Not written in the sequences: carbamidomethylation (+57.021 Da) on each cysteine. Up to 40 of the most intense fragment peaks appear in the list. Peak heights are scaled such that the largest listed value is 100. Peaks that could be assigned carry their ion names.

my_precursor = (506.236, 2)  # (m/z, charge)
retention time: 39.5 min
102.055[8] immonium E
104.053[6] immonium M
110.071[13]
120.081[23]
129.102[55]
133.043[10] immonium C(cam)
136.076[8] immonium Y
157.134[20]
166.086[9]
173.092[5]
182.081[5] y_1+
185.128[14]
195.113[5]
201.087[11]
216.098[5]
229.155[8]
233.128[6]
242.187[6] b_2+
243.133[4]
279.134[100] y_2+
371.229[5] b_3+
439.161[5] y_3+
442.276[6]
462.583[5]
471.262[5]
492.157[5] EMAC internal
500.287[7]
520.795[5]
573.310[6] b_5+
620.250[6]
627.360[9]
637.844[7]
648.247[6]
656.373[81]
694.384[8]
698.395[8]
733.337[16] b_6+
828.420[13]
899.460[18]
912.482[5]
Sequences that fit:
1. LKEMACPY (secure, 99%)
PTMs: only the fixed ones
Formula: C44H70N10O13S2
Calculated monoisotopic mass: 1010.4565 Da
Intensity explained: 33%
Bonds covered: 5 of 7
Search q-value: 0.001
From protein: Protein FAM98B (FAM98B, Q52LJ0)
Measured neutral mass: 1010.457 Da

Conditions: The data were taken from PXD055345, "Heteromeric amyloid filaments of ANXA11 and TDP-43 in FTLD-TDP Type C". Species of origin: Homo sapiens. Conditions of this sample: material: prefrontal cortex, sarkosyl-insoluble filament extract; clinical group: FTLD-TDP type C; extract: sarkosyl-insoluble, chymotrypsin digest; fraction: 2. Digestion of the proteins employed chymotrypsin. The fragmentation method was HCD, and the measurements were made on Q Exactive Plus.